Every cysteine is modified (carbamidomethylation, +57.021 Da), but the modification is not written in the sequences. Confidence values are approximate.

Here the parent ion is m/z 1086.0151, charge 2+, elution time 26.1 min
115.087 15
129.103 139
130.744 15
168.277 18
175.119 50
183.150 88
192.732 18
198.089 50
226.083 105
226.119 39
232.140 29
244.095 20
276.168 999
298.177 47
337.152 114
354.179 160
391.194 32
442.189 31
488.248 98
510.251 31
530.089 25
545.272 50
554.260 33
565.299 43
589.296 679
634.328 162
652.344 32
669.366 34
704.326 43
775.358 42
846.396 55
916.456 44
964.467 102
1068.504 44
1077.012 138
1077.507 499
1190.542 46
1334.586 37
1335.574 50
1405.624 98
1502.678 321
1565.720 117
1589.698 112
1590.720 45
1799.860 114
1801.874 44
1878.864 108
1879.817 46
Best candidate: QDKPLSPAGSSQEAADTPDTR
Posterior probability: 99%
PTMs: none
Formula: C88H143N27O37
Precursor error: +0.8 ppm
Source protein: Probable splicing factor YJU2B (YJU2B, P13994)
Species: Homo sapiens
Precursor neutral mass: 2170.016 Da
Residues the ladder does not order: Q1-D2, P4-L5, G9-S10, S11-E13
Annotation: 175.119 [y1], 226.083 [b2-H2O], 226.119 [int(PAG)], 244.095 [b2], 276.168 [y2], 298.177 [int(PLS)], 354.179 [b3-H2O], 391.194 [y3], 488.248 [y4], 565.299 [b5-NH3], 589.296 [y5], 669.366 [b6], 704.326 [y6], 775.358 [y7], 846.396 [y8], 964.467 [y19 2+], 1077.012 [parent-H2O 2+], 1077.507 [parent-NH3 2+], 1190.542 [y11], 1334.586 [y13], 1405.624 [y14], 1502.678 [y15], 1565.720 [b16-NH3], 1589.698 [y16], 1799.860 [y18], 1878.864 [b19-NH3]

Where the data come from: Taxonomy: Homo sapiens. Proteins were subjected to digestion with trypsin. Fragmentation | HCD.